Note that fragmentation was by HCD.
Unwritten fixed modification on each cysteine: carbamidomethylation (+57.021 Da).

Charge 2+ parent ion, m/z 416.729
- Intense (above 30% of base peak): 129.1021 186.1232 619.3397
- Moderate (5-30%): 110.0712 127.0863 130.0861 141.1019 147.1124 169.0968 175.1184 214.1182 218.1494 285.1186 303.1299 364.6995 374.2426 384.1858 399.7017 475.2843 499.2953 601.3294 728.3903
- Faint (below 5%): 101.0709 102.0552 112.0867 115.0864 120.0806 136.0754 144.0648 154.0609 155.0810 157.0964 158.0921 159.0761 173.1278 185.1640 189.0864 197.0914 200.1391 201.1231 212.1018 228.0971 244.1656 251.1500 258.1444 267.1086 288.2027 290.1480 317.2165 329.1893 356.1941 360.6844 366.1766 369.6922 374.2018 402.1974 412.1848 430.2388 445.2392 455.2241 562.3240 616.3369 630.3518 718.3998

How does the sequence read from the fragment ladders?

The precursor's neutral mass is 831.443 Da, given m/z 416.729 and charge 2+.

y ladder from the C-terminus, baseline water + proton = 19.018:
y1 147.1124: +128.0946 = K
y2 218.1494: +71.0370 = A
y3 317.2165: +99.0671 = V
y4 374.2426: +57.0261 = G
y5 475.2843: +101.0417 = T
y6 562.3240: +87.0397 = S
y7 619.3397: +57.0157 = G
y8 718.3998: +99.0601 = V
MH+ minus the last y ion: 114.05 = N

Match = NVGSTGVAK, mass (calc.) = 831.445 Da.

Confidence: 99%
Matched peaks: y1 at 147.1124, y2 at 218.1494, y3 at 317.2165, y4 at 374.2426, y5 at 475.2843, y6 at 562.3240, y7 at 619.3397, y8 at 718.3998, b2 at 214.1182, y1-H2O at 129.1021, y1-NH3 at 130.0861, y2-H2O at 200.1391, y2-NH3 at 201.1231, y7-H2O at 601.3294, b2-NH3 at 197.0914, a2 at 186.1232, internal VG at 157.0964, internal TG at 159.0761, internal ST at 189.0864, internal TGV at 258.1444, internal GSTG at 303.1299